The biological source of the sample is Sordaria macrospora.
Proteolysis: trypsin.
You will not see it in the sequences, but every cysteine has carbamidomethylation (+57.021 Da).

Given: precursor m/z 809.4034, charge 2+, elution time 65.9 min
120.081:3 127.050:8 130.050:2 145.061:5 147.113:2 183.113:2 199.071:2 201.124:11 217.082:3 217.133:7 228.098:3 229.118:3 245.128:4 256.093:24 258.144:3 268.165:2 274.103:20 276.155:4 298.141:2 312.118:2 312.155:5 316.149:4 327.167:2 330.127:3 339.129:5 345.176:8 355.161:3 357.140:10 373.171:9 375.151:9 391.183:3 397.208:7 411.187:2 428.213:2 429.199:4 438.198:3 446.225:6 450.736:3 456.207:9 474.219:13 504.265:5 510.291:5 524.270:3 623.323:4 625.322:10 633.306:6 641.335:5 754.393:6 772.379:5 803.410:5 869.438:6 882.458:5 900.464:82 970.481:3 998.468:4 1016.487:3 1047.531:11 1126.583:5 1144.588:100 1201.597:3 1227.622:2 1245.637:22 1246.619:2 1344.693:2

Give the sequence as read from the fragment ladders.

From precursor m/z 809.4034 and charge 2+, the neutral mass comes to 1616.792 Da.

y series (read from the C-terminus; start 19.018, water plus a proton):
y1 147.113: +128.095 = K
y2 276.155: +129.042 = E
y3 391.183: +115.028 = D
y4 504.265: +113.082 = L/I
y5 633.306: +129.041 = E
y7 803.410: +170.104 = a gap that fits A + V, or G + L/I (order open)
y8 900.464: +97.054 = P
y9 1047.531: +147.067 = F
y10 1144.588: +97.057 = P
y11 1245.637: +101.049 = T
y12 1344.693: +99.056 = V
The whole peptide (MH+) lies 273.11 above the last y ion, matching a gap that fits C(+57.02) + L/I, or S + W (order open)

The b series is read from the N-terminus and starts from a proton (1.007):
b2 145.061: +144.054 = a gap that fits G + S (order open)
b3 274.103: +129.042 = E
b4 373.171: +99.068 = V
b5 474.219: +101.048 = T
b? 1227.622: +753.403 = a stretch of undetermined residues
Subtract the last b ion from the whole peptide (MH+, less water): 372.17 = perhaps W + W

Result: [144.054 Da]EVTPFP[170.104 Da]ELDEK, incomplete where a mass is shown. Mass does not tell L from I, so L stands for either.

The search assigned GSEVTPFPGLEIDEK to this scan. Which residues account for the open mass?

GS weighs 144.053, for the gap of 144.054.
GL weighs 170.106, for the gap of 170.104.
Whole peptide: calculated 1616.793 Da, measured 1616.792.

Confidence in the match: near certain
Matched peaks:
Imm-F	120.081
b2-18	127.050
b2	145.061
y1	147.113
int. VT-18	183.113
int. SE-18	199.071
int. VT	201.124
int. SE	217.082
int. PF-28	217.133
int. EV	229.118
int. PF	245.128
b3-18	256.093
y2-18	258.144
int. PGL	268.165
b3	274.103
y2	276.155
int. SEV-18	298.141
int. SEV	316.149
a4	345.176
b4-18	355.161
b4	373.171
y3	391.183
int. PGLE	397.208
a5	446.225
y8^2	450.736
b5-18	456.207
b5	474.219
y4	504.265
int. PGLEI	510.291
y9^2	524.270
y11^2	623.323
int. PGLEID	625.322
y5	633.306
y14-17^2	772.379
y7	803.410
y8-18	882.458
y8	900.464
y9	1047.531
y10-18	1126.583
y10	1144.588
b12	1227.622
y11	1245.637
y12	1344.693